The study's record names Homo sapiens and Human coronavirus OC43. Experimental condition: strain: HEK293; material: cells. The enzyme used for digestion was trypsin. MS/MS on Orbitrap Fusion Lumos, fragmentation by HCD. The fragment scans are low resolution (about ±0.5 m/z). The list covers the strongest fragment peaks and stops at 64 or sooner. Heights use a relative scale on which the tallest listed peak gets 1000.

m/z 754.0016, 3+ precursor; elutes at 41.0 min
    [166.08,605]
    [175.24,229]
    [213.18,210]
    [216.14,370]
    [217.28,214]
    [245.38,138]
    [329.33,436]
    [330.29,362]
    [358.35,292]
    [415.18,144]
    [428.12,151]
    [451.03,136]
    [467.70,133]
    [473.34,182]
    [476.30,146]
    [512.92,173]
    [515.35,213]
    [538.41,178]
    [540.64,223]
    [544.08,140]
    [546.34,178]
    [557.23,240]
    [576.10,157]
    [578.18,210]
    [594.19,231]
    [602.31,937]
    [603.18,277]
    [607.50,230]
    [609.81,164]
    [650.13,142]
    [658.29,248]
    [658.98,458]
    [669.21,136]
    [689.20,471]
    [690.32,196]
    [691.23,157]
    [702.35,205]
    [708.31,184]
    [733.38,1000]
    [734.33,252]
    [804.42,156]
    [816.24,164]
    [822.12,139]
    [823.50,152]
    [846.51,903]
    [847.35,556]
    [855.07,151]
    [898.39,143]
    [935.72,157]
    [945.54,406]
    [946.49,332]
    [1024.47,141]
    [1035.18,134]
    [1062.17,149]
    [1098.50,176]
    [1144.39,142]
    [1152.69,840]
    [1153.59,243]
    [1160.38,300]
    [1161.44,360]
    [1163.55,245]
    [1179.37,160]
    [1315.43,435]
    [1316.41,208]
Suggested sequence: APYTC(+57.02)GGDSDQYVLMSSPVGR
Estimated confidence: almost certain, 99%
Competing matches: none close
Monoisotopic mass: 2258.9936 Da; Precursor error: -4.7 ppm; Explained intensity: 44%; Protein's organism: Homo sapiens
Peaks accounted for:
166.08  y3^2
175.24  y1
415.18  b4-18
473.34  y9^2
512.92  b10^2
515.35  y5
602.31  y6
603.18  y6 isotope
609.81  y11-18^2
658.29  b12^2
689.20  b7-18
690.32  b7-18 isotope
733.38  y7
734.33  y7 isotope
846.51  y8
847.35  y8 isotope
945.54  y9
1024.47  b10
1315.43  b12
1316.41  b12 isotope